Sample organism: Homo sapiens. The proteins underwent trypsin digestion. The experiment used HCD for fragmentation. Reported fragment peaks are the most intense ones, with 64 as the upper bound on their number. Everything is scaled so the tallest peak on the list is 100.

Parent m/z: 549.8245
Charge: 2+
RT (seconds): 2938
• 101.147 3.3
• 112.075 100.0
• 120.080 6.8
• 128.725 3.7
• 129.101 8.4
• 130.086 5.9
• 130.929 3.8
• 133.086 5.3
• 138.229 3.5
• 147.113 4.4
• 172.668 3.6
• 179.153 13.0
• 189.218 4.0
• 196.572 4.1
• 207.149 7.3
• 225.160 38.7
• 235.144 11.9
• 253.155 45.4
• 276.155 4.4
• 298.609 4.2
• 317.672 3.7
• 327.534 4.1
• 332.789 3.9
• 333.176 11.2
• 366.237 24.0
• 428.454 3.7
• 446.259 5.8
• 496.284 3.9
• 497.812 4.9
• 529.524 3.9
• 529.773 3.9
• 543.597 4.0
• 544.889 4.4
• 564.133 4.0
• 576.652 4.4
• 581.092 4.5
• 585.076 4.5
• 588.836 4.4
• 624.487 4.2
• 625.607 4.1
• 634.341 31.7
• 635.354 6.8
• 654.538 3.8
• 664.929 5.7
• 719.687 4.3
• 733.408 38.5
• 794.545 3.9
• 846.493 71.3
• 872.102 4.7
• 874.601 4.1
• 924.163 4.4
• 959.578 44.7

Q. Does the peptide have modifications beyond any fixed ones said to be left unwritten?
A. Yes, specifically acetylation on the N-terminus.

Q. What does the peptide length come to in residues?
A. The peptide has 10 residues.

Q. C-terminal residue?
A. K = lysine.

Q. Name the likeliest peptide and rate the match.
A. [Acetyl]-PLLVSTLGEK
Confidence: 99%

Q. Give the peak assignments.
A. a1 (112.075), y8 (846.493), b2 (253.155), y9 (959.578), a2 (225.160), y7 (733.408), y6 (634.341), b3 (366.237), b2-H2O (235.144), y3 (333.176), y1-H2O (129.101), y1-NH3 (130.086), y4 (446.259), y2 (276.155), y1 (147.113), y6 2+ (317.672)

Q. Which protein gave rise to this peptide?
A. Methyl-CpG-binding protein 2 (MECP2, P51608), residues 322 to 331.

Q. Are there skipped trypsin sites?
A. Missed cleavages: none.

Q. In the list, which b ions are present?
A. b2 and b3.

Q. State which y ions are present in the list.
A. y1, y2, y3, y4, y6, y7, y8 and y9.